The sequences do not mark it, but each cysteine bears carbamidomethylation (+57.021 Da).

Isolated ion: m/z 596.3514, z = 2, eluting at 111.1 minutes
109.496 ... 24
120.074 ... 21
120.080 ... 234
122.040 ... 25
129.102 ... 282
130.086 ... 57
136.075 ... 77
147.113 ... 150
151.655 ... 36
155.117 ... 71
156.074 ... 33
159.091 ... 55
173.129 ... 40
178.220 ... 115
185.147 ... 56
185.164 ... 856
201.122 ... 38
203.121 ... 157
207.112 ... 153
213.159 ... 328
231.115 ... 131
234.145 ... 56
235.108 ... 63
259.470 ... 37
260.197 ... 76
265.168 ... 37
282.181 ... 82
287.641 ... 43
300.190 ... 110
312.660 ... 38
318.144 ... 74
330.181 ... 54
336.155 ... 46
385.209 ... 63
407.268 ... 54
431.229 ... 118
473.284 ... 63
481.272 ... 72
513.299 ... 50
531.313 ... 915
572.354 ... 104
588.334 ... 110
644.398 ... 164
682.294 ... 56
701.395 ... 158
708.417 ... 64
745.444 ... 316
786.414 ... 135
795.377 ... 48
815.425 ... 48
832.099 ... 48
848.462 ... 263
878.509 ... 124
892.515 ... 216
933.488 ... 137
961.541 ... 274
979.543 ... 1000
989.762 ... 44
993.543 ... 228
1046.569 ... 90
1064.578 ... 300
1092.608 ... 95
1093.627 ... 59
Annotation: {"147.113": "y1", "234.145": "y2", "531.313": "y5", "644.398": "y6", "745.444": "y7", "892.515": "y8", "979.543": "y9", "213.159": "b2", "300.190": "b3", "129.102": "y1-H2O", "130.086": "y1-NH3", "513.299": "y5-H2O", "961.541": "y9-H2O", "481.272": "y9-H2O(2+)", "282.181": "b3-H2O", "185.164": "a2", "173.129": "internal LS-CO", "201.122": "internal LS", "207.112": "internal SF-CO", "235.108": "internal SF", "318.144": "internal SFT-H2O", "336.155": "internal SFT", "385.209": "internal PSLS", "120.080": "Imm-F"}
Proposed peptides:
1) VLSFTIPSLSK (strong)
Modifications: none; Molecular formula: C56H94N12O16; Share of listed intensity explained: 62%; Neutral mass: 1190.688 Da

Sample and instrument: The specimen is from Homo sapiens. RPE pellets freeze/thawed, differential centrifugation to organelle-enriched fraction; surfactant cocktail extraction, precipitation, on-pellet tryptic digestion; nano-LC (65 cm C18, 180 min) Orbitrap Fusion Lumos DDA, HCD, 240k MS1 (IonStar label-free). Experimental condition: material: retinal pigment epithelium, organelle-enriched fraction; clinical group: early AMD (Minnesota Grading System stage 2). Peptides were generated by digestion with trypsin. Measurements were performed with Orbitrap Fusion Lumos as the instrument.